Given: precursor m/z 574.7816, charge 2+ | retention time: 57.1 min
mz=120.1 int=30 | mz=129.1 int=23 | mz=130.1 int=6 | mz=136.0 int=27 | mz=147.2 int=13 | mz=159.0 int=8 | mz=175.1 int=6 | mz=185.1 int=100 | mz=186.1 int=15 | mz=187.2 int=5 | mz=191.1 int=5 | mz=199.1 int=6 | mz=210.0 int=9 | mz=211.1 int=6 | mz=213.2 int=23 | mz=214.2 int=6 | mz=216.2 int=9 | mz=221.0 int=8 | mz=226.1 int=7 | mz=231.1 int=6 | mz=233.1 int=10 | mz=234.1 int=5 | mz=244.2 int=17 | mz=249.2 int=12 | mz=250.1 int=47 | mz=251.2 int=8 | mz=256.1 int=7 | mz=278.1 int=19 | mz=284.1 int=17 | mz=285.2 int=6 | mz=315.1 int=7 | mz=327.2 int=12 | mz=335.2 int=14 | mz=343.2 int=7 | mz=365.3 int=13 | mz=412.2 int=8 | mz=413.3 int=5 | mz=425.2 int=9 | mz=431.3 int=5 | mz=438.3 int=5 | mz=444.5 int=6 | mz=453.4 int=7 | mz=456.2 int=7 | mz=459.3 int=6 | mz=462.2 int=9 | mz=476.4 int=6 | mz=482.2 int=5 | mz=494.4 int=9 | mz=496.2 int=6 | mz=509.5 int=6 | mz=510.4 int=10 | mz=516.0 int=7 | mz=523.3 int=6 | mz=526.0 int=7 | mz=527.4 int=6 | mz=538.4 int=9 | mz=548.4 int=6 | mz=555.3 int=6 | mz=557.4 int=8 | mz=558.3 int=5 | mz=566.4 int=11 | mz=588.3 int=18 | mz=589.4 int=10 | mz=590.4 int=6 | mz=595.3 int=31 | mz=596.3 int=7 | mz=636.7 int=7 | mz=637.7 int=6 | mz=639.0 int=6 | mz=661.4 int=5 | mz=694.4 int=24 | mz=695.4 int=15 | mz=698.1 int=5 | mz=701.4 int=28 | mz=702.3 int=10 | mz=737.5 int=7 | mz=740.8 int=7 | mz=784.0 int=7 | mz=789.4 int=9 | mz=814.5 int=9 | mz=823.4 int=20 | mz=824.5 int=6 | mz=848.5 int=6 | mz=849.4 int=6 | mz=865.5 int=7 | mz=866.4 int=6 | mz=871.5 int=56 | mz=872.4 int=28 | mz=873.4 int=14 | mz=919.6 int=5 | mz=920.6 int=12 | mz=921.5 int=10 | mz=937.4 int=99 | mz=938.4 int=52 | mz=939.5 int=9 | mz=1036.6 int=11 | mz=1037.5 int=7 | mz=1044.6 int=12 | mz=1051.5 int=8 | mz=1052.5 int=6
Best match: NYGLLYCFR (prob. 0.99)
Precursor mass error: +0.2 ppm
Backbone bonds with an ion: 6 of 8
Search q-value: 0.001
Identified fragments:
imm F	120.1
imm Y	136.0
y1	175.1
a2	250.1
b2	278.1
b3	335.2
y3	425.2
b4-NH3	431.3
y4	588.3
y5	701.4
y5 iso1	702.3
y6	814.5
y7	871.5
y7 iso1	872.4

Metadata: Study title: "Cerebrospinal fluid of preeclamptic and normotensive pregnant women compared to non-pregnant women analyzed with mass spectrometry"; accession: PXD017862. Organism: Homo sapiens. Sample details: material: cerebrospinal fluid. Cleaved with trypsin. Acquired on Orbitrap Fusion Lumos with HCD. Fragment m/z values are accurate only to about 0.5.